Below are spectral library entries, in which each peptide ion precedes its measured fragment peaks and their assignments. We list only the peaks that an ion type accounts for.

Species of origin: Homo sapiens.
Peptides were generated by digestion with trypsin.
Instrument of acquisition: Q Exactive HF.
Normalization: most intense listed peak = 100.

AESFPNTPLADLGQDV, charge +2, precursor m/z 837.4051
118.09 19 y1
120.08 38 imm(F)
173.09 44 a2
201.09 100 b2
215.10 11 y2-H2O
233.11 44 y2
270.11 91 b3-H2O
282.18 20 internal PLA
288.12 61 b3
295.14 30 internal PNT-H2O
299.17 14 internal LGQ
300.16 11 internal LAD
301.11 36 internal GQD
313.15 84 internal PNT
343.16 25 y3-H2O
344.15 11 y3-NH3
397.21 73 internal PLAD
401.17 14 y4-NH3
414.20 23 internal DLGQ
417.18 23 b4-H2O
510.29 27 internal PLADL
523.29 14 internal PNTPL
531.28 12 y5
729.32 16 b7-H2O
730.31 10 b7-NH3
747.33 13 b7
927.48 46 y9
1143.54 11 b11
1239.62 19 y12
How sure: 0.99